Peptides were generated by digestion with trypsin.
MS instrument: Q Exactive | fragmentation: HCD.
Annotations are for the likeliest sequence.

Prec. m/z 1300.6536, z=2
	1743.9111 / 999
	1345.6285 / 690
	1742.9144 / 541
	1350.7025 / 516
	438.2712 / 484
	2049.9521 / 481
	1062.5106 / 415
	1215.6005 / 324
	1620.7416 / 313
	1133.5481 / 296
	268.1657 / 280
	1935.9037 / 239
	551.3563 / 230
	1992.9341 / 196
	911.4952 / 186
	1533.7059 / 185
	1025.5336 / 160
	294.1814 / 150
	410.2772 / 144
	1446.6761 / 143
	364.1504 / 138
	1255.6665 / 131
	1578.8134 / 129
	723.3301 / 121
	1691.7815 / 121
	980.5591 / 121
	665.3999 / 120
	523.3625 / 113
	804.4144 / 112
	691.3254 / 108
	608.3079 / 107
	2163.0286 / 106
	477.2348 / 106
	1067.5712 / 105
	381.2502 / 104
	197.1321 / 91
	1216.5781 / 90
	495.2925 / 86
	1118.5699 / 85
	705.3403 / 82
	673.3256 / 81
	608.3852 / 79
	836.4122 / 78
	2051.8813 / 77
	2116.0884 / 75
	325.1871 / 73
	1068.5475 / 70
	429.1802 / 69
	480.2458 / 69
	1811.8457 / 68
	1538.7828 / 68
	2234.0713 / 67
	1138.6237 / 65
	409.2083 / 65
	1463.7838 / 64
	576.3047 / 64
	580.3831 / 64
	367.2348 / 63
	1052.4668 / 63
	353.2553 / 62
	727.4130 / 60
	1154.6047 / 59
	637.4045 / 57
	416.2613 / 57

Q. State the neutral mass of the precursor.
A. The m/z less the proton mass (1.00728), all multiplied by 2, is 2599.293 Da.

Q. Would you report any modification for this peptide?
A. No reportable modification.

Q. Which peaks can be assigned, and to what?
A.
294.1814 y2 +FK
409.2083 y3 +D
480.2458 y4 +A
608.3079 y5 +Q
723.3301 y6 +D
836.4122 y7 +L
1062.5106 y9 +PE
1133.5481 y10 +A
1345.6285 y12 +PD
1446.6761 y13 +T
1533.7059 y14 +S
1620.7416 y15 +S
1691.7815 y16 +A
1935.9037 y18 +PF
1992.9341 y19 +G
2049.9521 y20 +G
2163.0286 y21 +I
2234.0713 y22 +A
1215.6005 y24^2 +PV
268.1657 b3 +GLP
367.2348 b4 +V
438.2712 b5 +A
551.3563 b6 +I
665.3999 b8 +GG
980.5591 b11 +PFA
1255.6665 b14 +SST
1538.7828 b17 +PDA
410.2772 a5
523.3625 a6
637.4045 a8
325.1871 int(IGGP)
381.2502 int(LPVA)
495.2925 int(PVAIGG)

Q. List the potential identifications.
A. GLPVAIGGPFASSTPDAPELDQADFK - 0.99